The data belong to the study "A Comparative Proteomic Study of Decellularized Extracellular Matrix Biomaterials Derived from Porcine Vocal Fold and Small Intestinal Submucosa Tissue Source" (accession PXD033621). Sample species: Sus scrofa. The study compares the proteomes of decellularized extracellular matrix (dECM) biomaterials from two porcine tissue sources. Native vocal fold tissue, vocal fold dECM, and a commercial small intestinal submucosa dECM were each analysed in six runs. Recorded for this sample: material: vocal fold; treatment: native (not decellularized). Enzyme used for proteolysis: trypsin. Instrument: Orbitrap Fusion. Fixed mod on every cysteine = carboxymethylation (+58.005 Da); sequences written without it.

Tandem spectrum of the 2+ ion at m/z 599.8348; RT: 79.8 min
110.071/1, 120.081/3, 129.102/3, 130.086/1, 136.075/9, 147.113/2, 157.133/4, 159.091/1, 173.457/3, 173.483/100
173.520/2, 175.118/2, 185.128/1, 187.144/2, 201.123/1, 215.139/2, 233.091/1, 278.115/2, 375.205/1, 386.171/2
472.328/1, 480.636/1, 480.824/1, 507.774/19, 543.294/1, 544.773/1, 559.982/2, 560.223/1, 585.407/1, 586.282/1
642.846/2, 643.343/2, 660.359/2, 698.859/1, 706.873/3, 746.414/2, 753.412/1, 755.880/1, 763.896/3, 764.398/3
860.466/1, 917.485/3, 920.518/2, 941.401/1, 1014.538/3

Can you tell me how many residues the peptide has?
Residue count: 11.

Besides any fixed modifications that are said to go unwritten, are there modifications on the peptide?
No, none to report.

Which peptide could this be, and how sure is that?
LAPGNCLAILR
Estimated probability: 0.99
Runners-up: none found

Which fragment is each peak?
  175.118 y1
  472.328 y4
  585.407 y5
  746.414 y6
  860.466 y7
  917.485 y8
  1014.538 y9
  507.774 y9++
  543.294 y10++
  185.128 b2
  157.133 a2

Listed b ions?
b2.

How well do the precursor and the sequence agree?
By calculation the m/z is 599.8343, which means an error of +0.9 ppm.